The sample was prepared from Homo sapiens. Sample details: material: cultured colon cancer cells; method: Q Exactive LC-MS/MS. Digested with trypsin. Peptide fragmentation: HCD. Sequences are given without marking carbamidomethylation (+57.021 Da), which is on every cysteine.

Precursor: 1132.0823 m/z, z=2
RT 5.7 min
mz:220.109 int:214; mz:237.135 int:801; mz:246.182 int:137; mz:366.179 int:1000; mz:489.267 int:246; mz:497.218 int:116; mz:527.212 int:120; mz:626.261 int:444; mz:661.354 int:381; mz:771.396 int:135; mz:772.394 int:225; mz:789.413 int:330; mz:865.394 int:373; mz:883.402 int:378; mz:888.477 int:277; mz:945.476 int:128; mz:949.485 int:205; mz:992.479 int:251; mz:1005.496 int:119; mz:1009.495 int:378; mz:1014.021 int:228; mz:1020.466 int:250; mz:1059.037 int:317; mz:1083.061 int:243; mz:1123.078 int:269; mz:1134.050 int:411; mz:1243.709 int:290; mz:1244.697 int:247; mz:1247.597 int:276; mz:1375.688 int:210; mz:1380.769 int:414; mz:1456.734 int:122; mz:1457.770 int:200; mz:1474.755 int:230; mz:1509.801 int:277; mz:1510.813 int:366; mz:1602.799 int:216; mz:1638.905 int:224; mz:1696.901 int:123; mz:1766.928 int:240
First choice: VHEMEKEHLNKVQTANEVK [0.99]
Calculated mass: 2262.1427 Da
Backbone bonds with an ion: 14 of 18
Species: Homo sapiens
Precursor neutral mass: 2262.150 Da
Matched peaks:
mz:220.109 int:214 = n/a; mz:237.135 int:801 = b2; mz:246.182 int:137 = y2; mz:366.179 int:1000 = b3; mz:489.267 int:246 = y4; mz:497.218 int:116 = b4; mz:527.212 int:120 = n/a; mz:626.261 int:444 = b5; mz:661.354 int:381 = y6; mz:771.396 int:135 = y7-H2O; mz:772.394 int:225 = y7-NH3; mz:789.413 int:330 = y7; mz:865.394 int:373 = b7-H2O; mz:883.402 int:378 = b7; mz:888.477 int:277 = y8; mz:945.476 int:128 = n/a; mz:949.485 int:205 = y16++; mz:992.479 int:251 = n/a; mz:1005.496 int:119 = y17-NH3++; mz:1009.495 int:378 = b17++; mz:1014.021 int:228 = y17++; mz:1020.466 int:250 = b8; mz:1059.037 int:317 = b18++; mz:1083.061 int:243 = n/a; mz:1123.078 int:269 = parent-H2O++; mz:1134.050 int:411 = n/a; mz:1243.709 int:290 = y11; mz:1244.697 int:247 = n/a; mz:1247.597 int:276 = b10; mz:1375.688 int:210 = b11; mz:1380.769 int:414 = y12; mz:1456.734 int:122 = b12-H2O; mz:1457.770 int:200 = n/a; mz:1474.755 int:230 = b12; mz:1509.801 int:277 = y13; mz:1510.813 int:366 = y13 isotope; mz:1602.799 int:216 = b13; mz:1638.905 int:224 = n/a; mz:1696.901 int:123 = n/a; mz:1766.928 int:240 = y15